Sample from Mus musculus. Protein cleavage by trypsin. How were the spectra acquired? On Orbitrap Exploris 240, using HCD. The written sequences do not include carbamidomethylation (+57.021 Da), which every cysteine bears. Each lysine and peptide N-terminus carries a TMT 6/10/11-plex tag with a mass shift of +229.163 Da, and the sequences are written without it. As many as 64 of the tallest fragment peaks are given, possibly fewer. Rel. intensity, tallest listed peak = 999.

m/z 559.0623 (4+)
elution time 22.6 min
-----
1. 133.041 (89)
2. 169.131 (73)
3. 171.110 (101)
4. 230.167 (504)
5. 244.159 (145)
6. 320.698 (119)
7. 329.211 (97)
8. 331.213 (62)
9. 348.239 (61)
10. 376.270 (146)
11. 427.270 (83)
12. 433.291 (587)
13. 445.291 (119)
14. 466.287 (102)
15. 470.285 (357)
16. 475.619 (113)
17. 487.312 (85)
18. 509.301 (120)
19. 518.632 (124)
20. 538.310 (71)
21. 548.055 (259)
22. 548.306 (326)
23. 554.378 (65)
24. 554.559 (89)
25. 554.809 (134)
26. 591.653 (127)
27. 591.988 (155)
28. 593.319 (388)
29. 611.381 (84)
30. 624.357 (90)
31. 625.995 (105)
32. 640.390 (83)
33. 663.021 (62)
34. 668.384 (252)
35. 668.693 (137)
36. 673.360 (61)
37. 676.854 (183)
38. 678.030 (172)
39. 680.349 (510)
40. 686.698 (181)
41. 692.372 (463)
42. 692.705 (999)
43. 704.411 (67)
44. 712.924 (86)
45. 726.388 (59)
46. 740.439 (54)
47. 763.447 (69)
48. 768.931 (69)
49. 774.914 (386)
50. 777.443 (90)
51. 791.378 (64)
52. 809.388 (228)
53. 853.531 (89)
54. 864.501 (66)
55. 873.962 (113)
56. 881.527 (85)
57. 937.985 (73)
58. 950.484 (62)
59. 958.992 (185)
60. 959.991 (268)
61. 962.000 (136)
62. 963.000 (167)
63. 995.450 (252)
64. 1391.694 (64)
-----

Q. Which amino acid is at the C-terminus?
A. The residue is lysine (K).

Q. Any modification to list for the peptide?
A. None to report.

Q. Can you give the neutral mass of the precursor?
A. 2232.220 Da [(m/z − 1.00728) × 4].

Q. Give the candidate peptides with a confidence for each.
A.
- TRPTPVKGEESCGK | 0.99

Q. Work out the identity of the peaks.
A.
mz,ion
133.04,imm C(cam)
230.17,tag ion
244.16,b(2)++
331.21,b(1)
376.27,y(1)
433.29,y(2)
470.29,b(2)-NH3
475.62,b(9)+++
487.31,b(2)
518.63,b(10)+++
554.38,int PVK
554.56,precursor-H2O++++
554.81,precursor-NH3++++
593.32,y(3)
611.38,b(7)-NH3++
668.38,b(4)-NH3
673.36,int KGEE
676.85,y(8)++
680.35,y(4)
704.41,b(9)-NH3++
712.92,b(9)++
726.39,y(9)++
740.44,int PVKGE
768.93,b(10)-NH3++
774.91,y(10)++
777.44,b(10)++
791.38,y(5)-H2O
809.39,y(5)
853.53,a(6)
864.50,b(6)-NH3
873.96,y(12)++
881.53,b(6)
995.45,y(7)